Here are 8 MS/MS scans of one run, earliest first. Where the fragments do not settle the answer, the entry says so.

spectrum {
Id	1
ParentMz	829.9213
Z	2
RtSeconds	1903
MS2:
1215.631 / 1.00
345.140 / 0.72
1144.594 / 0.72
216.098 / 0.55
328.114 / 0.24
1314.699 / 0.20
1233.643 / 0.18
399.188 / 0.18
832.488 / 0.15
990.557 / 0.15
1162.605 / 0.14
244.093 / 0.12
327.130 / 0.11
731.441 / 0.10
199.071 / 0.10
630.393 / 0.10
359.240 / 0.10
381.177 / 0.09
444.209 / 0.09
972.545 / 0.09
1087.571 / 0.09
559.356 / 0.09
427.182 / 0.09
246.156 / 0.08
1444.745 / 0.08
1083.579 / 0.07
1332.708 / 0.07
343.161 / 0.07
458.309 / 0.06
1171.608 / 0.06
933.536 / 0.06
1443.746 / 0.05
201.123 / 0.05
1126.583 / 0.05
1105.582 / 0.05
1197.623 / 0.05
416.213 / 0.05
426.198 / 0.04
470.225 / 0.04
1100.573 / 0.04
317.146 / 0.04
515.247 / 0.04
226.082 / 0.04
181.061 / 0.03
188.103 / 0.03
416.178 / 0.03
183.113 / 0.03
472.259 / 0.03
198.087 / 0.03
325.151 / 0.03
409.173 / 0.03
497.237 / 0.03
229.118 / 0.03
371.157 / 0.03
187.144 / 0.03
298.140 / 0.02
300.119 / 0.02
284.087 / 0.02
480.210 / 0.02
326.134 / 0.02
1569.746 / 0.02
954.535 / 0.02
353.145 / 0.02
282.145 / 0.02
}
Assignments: 1215.631 -> y13; 345.140 -> b3; 1144.594 -> y12; 216.098 -> b2; 328.114 -> b3-NH3; 1314.699 -> y14; 832.488 -> y8; 990.557 -> y10; 244.093 -> int NE; 327.130 -> b3-H2O; 731.441 -> y7; 199.071 -> b2-NH3; 630.393 -> y6; 359.240 -> y3; 444.209 -> b4; 972.545 -> y10-H2O; 1087.571 -> y11; 559.356 -> y5; 427.182 -> b4-NH3; 246.156 -> y2; 1444.745 -> y15 13C; 343.161 -> int NEV; 458.309 -> y4; 933.536 -> y9; 1443.746 -> y15; 201.123 -> int TV; 1126.583 -> y12-H2O; 1197.623 -> y13-H2O; 416.213 -> a4; 426.198 -> b4-H2O; 317.146 -> a3; 515.247 -> b5; 226.082 -> int AGD(-18.01); 188.103 -> a2; 183.113 -> int TV-H2O; 198.087 -> b2-H2O; 325.151 -> int VAGD(-18.01); 497.237 -> b5-H2O; 229.118 -> int EV
Assignment: TNEVAGD(-18.01)GTTTATVLAR
Chance of being right: 85%
Alternative assignments: n/a
Modified residues: dehydration on D7 | Chemical formula: C68H115N21O27 | Calculated monoisotopic mass: 1657.8271 Da | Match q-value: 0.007 | Order taken from the database: T1-N2, A16-R17

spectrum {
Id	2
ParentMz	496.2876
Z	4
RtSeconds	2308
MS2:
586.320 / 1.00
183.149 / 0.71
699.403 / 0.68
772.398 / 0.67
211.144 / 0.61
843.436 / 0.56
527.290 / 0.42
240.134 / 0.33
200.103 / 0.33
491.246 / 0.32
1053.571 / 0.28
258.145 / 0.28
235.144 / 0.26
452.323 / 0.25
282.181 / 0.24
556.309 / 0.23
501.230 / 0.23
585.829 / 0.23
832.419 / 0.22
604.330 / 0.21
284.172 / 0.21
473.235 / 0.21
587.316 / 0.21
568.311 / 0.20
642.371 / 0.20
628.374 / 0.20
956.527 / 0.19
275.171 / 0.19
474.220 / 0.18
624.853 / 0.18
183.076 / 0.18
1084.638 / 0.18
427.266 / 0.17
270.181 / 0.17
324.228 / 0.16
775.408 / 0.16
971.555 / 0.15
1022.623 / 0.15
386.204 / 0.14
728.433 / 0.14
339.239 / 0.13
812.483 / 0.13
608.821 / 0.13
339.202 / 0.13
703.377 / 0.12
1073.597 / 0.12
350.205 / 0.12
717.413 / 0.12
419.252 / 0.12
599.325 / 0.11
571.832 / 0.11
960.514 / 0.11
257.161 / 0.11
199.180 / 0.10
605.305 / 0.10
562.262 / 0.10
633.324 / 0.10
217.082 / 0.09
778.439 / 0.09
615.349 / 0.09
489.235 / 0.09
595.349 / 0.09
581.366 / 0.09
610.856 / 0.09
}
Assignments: none
Assignment: unknown

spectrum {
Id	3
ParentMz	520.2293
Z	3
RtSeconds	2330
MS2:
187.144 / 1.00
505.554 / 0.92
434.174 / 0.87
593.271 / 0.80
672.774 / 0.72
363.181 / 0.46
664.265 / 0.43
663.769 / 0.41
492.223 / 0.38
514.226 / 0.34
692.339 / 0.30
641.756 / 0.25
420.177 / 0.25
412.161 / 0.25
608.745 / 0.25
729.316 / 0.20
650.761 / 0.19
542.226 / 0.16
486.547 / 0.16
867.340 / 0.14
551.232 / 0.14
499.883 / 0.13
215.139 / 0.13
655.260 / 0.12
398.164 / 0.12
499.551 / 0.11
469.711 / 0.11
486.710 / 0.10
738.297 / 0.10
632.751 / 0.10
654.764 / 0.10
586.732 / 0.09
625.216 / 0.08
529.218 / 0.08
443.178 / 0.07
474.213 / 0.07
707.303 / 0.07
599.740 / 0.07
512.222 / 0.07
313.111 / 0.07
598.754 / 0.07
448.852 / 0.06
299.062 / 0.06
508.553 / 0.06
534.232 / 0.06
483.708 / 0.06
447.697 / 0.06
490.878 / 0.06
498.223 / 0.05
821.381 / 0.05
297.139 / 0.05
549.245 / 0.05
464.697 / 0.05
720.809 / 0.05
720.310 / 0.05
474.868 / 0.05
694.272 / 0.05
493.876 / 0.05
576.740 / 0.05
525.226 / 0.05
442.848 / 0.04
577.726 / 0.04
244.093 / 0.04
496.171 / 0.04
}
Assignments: 187.144 -> a2; 593.271 -> y5; 672.774 -> y11^2; 363.181 -> y3; 664.265 -> y11-NH3^2; 663.769 -> y11-H2O^2; 492.223 -> y4; 514.226 -> precursor-H2O^3; 692.339 -> y6; 608.745 -> y10^2; 729.316 -> y12^2; 542.226 -> y9-H2O^2; 486.547 -> y12^3; 867.340 -> b7; 551.232 -> y9^2; 215.139 -> b2; 738.297 -> b6; 625.216 -> b5; 474.213 -> y4-H2O; 599.740 -> y10-H2O^2; 448.852 -> y11^3; 821.381 -> y7; 297.139 -> y5^2; 720.809 -> y12-NH3^2; 720.310 -> y12-H2O^2; 244.093 -> int QD
Assignment: TLQDELEVTEGMR with a calcium ion in place of two protons (+37.947 Da); the site is not settled
Chance of being right: 90%
Alternative assignments: n/a

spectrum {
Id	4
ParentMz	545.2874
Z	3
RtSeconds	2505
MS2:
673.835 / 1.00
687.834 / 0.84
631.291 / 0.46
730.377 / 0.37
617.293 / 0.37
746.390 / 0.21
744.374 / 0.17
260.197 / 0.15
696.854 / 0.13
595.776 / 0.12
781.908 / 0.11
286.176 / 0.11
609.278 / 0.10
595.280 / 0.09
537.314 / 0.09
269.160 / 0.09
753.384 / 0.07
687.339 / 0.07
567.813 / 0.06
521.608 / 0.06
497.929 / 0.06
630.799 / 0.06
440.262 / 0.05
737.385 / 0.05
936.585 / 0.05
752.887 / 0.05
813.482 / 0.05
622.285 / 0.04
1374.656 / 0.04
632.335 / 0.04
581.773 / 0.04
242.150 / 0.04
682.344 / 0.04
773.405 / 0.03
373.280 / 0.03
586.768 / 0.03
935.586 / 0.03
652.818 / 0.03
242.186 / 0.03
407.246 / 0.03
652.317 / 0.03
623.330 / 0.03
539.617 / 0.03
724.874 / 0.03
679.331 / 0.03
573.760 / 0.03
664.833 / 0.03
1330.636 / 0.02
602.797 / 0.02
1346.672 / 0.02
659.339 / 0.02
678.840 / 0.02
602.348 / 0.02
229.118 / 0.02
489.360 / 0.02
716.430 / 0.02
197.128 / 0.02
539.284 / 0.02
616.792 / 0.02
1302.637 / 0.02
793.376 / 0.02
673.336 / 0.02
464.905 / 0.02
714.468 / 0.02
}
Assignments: 746.390 -> y15^2; 260.197 -> y2; 696.854 -> y14^2; 781.908 -> y16^2; 521.608 -> y16^3; 497.929 -> y15^3; 737.385 -> y15-H2O^2; 813.482 -> y9; 1374.656 -> b15; 632.335 -> y13^2; 242.150 -> b3; 373.280 -> y3; 242.186 -> y2-H2O; 407.246 -> y9^2; 623.330 -> y13-H2O^2; 539.617 -> precursor-NH3^3; 716.430 -> y8; 539.284 -> precursor-H2O^3; 464.905 -> y14^3
Assignment: AAVEEGILPGGGTALIK and a calcium ion in place of two protons (+37.947 Da), position not fixed by the fragments
Chance of being right: 90%
Alternative assignments: n/a

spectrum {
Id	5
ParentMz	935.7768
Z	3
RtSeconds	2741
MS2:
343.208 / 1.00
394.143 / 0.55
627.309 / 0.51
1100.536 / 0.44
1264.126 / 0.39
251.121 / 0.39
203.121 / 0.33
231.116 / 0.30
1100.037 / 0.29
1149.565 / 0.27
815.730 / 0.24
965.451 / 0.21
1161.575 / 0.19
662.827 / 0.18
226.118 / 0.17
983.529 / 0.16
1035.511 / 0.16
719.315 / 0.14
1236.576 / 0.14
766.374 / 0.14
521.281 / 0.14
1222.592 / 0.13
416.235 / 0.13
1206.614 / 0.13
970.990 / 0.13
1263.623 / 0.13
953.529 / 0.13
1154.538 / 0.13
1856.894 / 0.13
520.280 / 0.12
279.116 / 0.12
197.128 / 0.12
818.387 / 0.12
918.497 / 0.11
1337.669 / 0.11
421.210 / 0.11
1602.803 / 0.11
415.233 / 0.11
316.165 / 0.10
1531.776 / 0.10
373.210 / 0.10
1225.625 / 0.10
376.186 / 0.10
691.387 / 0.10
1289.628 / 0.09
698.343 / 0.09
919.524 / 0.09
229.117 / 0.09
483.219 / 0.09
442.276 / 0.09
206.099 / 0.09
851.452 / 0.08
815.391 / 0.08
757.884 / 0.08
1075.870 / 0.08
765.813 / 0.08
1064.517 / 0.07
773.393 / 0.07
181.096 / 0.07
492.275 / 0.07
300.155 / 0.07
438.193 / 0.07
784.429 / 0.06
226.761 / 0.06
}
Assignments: none
Assignment: unknown

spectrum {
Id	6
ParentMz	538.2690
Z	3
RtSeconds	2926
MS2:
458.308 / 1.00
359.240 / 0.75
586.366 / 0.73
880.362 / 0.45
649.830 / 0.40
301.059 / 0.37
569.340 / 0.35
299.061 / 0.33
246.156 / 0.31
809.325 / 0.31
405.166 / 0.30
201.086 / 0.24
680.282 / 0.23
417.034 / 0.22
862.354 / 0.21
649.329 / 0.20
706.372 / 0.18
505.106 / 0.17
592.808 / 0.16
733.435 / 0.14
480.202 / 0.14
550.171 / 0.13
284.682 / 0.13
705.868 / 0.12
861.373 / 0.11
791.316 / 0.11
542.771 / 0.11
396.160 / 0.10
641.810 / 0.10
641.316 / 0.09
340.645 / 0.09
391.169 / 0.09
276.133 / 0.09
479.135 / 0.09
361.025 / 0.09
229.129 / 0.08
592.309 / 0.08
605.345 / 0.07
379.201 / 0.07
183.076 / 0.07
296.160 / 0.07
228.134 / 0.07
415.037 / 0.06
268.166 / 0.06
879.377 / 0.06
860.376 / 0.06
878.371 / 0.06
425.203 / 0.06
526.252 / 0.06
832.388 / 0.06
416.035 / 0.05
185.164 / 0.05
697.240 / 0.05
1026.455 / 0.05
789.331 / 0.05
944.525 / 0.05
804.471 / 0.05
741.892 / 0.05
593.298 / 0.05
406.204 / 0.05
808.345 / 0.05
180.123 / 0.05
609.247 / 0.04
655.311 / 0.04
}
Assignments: 458.308 -> y4; 359.240 -> y3; 586.366 -> y5; 880.362 -> b8; 569.340 -> y5-NH3; 246.156 -> y2; 809.325 -> b7; 201.086 -> b2; 680.282 -> b6; 862.354 -> b8-H2O; 733.435 -> y6; 480.202 -> int INVE(+23.96); 791.316 -> b7-H2O; 641.316 -> y11-H2O^2; 276.133 -> int FQ; 229.129 -> y2-NH3; 183.076 -> b2-H2O; 296.160 -> b3-H2O; 228.134 -> int IN; 804.471 -> y7; 593.298 -> y10^2; 180.123 -> y3^2
Assignment: EAINVEEAFQVIAR plus an aluminium ion in place of three protons (+23.958 Da), site not determined
Chance of being right: 90%
Alternative assignments: n/a

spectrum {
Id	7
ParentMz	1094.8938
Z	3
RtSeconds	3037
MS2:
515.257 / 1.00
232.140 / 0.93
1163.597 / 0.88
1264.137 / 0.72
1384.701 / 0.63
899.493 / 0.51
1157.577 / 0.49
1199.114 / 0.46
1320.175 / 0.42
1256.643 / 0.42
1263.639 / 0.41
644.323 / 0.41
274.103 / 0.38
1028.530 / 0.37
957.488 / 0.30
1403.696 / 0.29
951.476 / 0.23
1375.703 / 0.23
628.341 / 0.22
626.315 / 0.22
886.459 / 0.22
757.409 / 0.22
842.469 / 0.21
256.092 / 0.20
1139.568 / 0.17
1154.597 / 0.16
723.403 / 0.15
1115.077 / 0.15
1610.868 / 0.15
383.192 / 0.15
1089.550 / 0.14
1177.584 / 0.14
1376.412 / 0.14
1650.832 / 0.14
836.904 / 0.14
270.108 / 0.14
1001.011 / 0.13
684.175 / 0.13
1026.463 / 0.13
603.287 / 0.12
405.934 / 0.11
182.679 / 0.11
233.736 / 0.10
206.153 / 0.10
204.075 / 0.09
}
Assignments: 515.257 -> y5; 232.140 -> y2; 1163.597 -> y22^2; 1264.137 -> y24^2 13C; 1384.701 -> y13; 899.493 -> y9; 1157.577 -> y11; 1199.114 -> y23^2; 1320.175 -> y25^2; 1256.643 -> y12; 1263.639 -> y24^2; 644.323 -> b6; 274.103 -> b3; 1028.530 -> y10; 957.488 -> b9; 951.476 -> y18^2; 1375.703 -> b26-H2O^2; 628.341 -> y6; 626.315 -> b6-H2O; 886.459 -> b8; 757.409 -> b7; 842.469 -> y8; 256.092 -> b3-H2O; 1139.568 -> y11-H2O; 1154.597 -> y22-H2O^2; 723.403 -> y7-H2O; 1115.077 -> y21^2; 1610.868 -> y15; 836.904 -> b16^2; 1001.011 -> y19^2
Assignment: DGTLKEIEAPEVVPGDILQVEEGTIIPADGR and a sodium ion in place of a proton (+21.982 Da), position not fixed by the fragments
Chance of being right: 90%
Alternative assignments: n/a

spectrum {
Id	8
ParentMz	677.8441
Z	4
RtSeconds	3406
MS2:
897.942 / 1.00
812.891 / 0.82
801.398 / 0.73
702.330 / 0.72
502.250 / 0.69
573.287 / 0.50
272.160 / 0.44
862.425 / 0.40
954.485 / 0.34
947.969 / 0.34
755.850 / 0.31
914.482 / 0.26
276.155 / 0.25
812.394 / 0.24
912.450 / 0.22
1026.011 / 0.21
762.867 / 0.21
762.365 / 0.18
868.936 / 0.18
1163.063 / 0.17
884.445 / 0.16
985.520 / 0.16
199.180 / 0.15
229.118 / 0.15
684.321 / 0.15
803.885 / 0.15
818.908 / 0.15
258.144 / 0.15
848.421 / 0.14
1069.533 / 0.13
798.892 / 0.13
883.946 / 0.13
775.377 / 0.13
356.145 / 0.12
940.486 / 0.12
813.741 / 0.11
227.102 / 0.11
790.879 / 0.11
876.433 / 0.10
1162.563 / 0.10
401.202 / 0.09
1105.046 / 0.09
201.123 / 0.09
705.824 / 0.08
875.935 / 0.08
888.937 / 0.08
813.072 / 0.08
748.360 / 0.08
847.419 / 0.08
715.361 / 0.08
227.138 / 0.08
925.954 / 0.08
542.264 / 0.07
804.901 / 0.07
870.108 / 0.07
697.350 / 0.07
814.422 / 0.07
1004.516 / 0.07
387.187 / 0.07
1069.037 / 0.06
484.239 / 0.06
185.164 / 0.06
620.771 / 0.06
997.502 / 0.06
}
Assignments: 801.398 -> y7; 702.330 -> y6; 502.250 -> y4; 573.287 -> y5; 272.160 -> b3; 954.485 -> b11-H2O; 947.969 -> y18^2; 755.850 -> y14^2; 914.482 -> y8; 276.155 -> y2; 812.394 -> y15^2; 912.450 -> y17^2; 1026.011 -> y20^2; 868.936 -> y16^2; 1163.063 -> y23^2 13C; 985.520 -> y9; 229.118 -> int ID; 684.321 -> y6-H2O; 803.885 -> y15-NH3^2; 258.144 -> y2-H2O; 1069.533 -> y21^2; 356.145 -> int PEE; 227.102 -> int PE; 1162.563 -> y23^2; 401.202 -> y7^2; 1105.046 -> y22^2; 201.123 -> int SL; 715.361 -> b8; 697.350 -> b8-H2O; 814.422 -> b9; 387.187 -> y3-H2O; 484.239 -> y4-H2O; 997.502 -> y19^2
Assignment: TGLIDASGVASLLGTTEVAIVEAPEEK, carrying a calcium ion in place of two protons (+37.947 Da) at an undetermined site
Chance of being right: 90%
Alternative assignments: n/a

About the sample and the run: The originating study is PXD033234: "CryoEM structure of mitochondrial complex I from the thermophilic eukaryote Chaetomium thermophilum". Derived from Thermochaetoides thermophila. Sample details: material: purified mitochondrial complex I. enzyme=trypsin. Instrument: Orbitrap Fusion Lumos (fragmentation by HCD).